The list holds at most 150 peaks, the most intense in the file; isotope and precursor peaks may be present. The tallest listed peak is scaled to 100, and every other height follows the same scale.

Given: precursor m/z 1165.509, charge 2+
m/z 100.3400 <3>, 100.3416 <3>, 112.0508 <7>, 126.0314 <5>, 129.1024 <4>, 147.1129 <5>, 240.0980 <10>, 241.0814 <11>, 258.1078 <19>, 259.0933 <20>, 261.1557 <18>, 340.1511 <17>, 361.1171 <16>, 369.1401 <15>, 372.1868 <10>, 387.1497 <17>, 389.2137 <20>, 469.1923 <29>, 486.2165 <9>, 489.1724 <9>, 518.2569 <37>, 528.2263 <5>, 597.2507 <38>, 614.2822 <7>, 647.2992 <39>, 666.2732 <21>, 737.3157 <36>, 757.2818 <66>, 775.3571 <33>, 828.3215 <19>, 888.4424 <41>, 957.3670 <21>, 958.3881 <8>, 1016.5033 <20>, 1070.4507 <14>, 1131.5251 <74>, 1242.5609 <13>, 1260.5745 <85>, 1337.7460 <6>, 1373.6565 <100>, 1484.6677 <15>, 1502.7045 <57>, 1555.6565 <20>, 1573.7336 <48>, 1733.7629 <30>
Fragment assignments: y1-H2O 129.10, y1 147.11, internal EQ-H2O 240.10, internal EE-H2O 241.08, internal EQ 258.11, internal EE 259.09, y2 261.16, b3 340.15, internal C(cam)AE 361.12, internal EEQ-H2O 369.14, y3-NH3 372.19, internal EEQ 387.15, y3 389.21, b4 469.19, internal VEEQ 486.22, internal EQC(cam)A 489.17, y4 518.26, b5 597.25, y5 647.30, b6 757.28, y6 775.36, b7 828.32, y7 888.44, b8 957.37, y8 1016.50, b9 1070.45, y9 1131.53, y10-H2O 1242.56, y10 1260.57, y11 1373.66, y12 1502.70, b13 1555.66, y13 1573.73, y14 1733.76
Candidate: (pyro)-QVEEQC(cam)AELEDQLQEEQNK, almost certain
Mods: cyclisation to pyroglutamate on the N-terminus and carbamidomethylation on C6; Calculated monoisotopic mass: 2329.0016 Da; Cleavages seen: 16 of 18; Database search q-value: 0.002; Neutral mass: 2329.003 Da; Order not fixed by the main ion series: Q1-E3

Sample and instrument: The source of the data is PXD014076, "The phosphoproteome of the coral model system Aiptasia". The sample originates from Exaiptasia diaphana. Sample conditions: material: whole anemones; extract: TiO2 phosphopeptide enrichment after high pH fractionation. Proteolytic enzyme: trypsin. Charge deconvolution was applied to those fragments whose charge was readable.